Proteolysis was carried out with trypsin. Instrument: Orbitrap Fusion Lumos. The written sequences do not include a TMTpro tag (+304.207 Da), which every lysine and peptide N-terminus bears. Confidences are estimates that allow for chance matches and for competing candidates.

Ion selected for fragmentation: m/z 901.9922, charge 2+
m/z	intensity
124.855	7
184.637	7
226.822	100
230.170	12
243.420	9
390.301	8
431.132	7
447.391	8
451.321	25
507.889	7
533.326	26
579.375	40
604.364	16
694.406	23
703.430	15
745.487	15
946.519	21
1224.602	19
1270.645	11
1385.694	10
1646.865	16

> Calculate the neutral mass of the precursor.
From (m/z − 1.00728) × 2 we get 1801.970 Da.

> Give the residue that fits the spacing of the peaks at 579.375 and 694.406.
Difference 115.031, in line with asparagine (N) with deamidation (residue mass 115.027).

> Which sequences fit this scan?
{"IDAVNEYN[+0.9840]QK": "99%"}

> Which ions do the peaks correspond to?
[(390.301, "a1"), (451.321, "y1"), (533.326, "b2"), (579.375, "y2"), (604.364, "b3"), (694.406, "y3"), (703.430, "b4"), (946.519, "b6"), (1224.602, "b8"), (1385.694, "y9")]

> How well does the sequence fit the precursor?
The calculated m/z is 901.9926, so the error is -0.5 ppm.

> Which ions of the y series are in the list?
y1, y2, y3 and y9.

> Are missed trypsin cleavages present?
Missed cleavages: none.

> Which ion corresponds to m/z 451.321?
That peak, m/z 451.321, is y1: the last residue (K), charge 1+.